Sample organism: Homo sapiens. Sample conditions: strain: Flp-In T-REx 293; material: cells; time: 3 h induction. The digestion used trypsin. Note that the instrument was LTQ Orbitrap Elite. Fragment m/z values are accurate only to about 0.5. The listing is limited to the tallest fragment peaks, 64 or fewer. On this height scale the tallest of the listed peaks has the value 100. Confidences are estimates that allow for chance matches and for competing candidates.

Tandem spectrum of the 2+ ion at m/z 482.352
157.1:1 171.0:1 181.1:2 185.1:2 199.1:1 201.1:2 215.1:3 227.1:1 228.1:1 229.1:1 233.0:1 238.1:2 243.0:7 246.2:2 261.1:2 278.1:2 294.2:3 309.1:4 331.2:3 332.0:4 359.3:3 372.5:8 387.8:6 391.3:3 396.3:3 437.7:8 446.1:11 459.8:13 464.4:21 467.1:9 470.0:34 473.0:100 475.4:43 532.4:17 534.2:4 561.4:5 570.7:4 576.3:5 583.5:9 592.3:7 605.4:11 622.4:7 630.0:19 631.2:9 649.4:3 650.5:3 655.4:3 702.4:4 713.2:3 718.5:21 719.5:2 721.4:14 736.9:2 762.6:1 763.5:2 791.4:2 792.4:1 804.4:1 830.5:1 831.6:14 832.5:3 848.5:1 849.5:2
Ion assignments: 181.1 [y1], 391.3 [y3], 605.4 [y5], 718.5 [y6], 831.6 [y7], 246.2 [b2], 359.3 [b3], 261.1 [y2-NH3], 475.4 [y4-NH3], 331.2 [a3], 473.0 [p-H2O²⁺], 719.5 [y6 isotope], 832.5 [y7 isotope]
Candidates, best first:
* K[Label:2H(4)]LLLTLPR[Label:13C(6)] (almost certain, 99%)
PTMs: a SILAC label on K1 and a heavy SILAC label on R8
Calculated mass: 962.6886 Da
Share of listed intensity explained: 43%
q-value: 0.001
Protein: SLIT-ROBO Rho GTPase-activating protein 1 (SRGAP1, Q7Z6B7)
Protein positions: 618-625
Residues whose order the peaks leave open: L4-T5, L6-P7